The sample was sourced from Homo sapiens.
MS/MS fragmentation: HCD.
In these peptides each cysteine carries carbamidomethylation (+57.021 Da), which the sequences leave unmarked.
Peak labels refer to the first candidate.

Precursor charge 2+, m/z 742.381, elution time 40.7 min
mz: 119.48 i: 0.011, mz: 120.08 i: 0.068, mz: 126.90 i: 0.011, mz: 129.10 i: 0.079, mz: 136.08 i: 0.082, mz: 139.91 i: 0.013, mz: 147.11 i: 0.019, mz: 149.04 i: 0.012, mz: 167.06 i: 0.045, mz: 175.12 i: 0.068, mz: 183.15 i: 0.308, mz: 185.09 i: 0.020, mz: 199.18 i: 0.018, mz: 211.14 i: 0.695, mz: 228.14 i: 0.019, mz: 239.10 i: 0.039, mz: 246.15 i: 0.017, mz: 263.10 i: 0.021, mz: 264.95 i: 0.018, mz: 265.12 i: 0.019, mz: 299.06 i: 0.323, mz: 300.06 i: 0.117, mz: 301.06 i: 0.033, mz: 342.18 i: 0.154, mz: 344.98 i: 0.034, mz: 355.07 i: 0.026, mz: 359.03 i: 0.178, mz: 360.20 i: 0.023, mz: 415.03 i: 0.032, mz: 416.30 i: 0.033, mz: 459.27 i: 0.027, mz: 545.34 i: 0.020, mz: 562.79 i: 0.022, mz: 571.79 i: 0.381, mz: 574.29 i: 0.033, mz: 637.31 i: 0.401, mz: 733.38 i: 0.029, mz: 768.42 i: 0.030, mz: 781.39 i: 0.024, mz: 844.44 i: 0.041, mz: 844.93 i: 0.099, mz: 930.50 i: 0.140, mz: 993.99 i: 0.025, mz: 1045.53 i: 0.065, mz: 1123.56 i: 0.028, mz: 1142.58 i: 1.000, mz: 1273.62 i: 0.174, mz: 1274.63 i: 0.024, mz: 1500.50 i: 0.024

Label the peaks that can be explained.
175.12 → y1 +R
416.30 → y3 +KL
545.34 → y4 +E
930.50 → y7 +QQE
1045.53 → y8 +D
1142.58 → y9 +P
571.79 → y9 2+
1273.62 → y10 +M
637.31 → y10 2+
211.14 → b2 +PL
342.18 → b3 +M
562.79 → y9-H2O 2+
183.15 → a2
733.38 → precursor-H2O 2+

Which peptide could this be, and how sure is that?
PLMPDQQEEKLR
Assignment confidence: secure

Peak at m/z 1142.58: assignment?
The annotation at m/z 1142.58 is y9, which stands for the last 9 residues (PDQQEEKLR), charge 1+.

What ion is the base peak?
Peak m/z 1142.58 -> y9: the last 9 residues (PDQQEEKLR), charge 1+.

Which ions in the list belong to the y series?
y1, y3, y4, y7, y8, y9 and y10.

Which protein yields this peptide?
Kinesin-like protein KIF6 (KIF6, Q6ZMV9), residues 629 to 640.